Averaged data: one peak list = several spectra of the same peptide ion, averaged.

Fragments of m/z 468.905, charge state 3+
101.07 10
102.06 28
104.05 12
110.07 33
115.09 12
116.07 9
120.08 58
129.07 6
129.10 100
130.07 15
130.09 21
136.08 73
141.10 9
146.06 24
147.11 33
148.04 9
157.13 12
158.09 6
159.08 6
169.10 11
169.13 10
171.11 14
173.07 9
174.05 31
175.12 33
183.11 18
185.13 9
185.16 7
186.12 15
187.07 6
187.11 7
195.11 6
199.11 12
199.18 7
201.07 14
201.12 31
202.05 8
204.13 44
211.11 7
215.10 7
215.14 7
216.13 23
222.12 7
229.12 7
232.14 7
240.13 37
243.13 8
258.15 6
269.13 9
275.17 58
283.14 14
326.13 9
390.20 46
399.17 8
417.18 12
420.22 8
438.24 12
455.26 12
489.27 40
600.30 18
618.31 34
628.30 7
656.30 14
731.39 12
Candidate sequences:
1) EKP[Dioxidation]TWLEVDAGK: very high, 99%
Formula: C62H97N15O22
Intensity explained: 45%
Backbone bonds with an ion: 8 of 11
Protein match: Small ribosomal subunit protein uS4 (rpsD, P0A7V8)
Position in protein: 166-177
Organism: Escherichia coli
Order not shown by the fragments: E1-K2, P3-W5
Fragment annotation: 129.10 is y1-H2O, 275.17 is y3, 390.20 is y4, 204.13 is y2, 489.27 is y5, 240.13 is b2-H2O, 618.31 is y6, 147.11 is y1, 102.06 is a1, 130.09 is y1-NH3, 600.30 is y6-H2O, 186.12 is y2-H2O, 656.30 is b5-H2O, 417.18 is internal-P[Dioxidation]TW, 731.39 is y7, 399.17 is internal-P[Dioxidation]TW-H2O, 187.11 is y2-NH3, 258.15 is b2

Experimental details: The biological material was derived from Escherichia coli. Fragmented using HCD.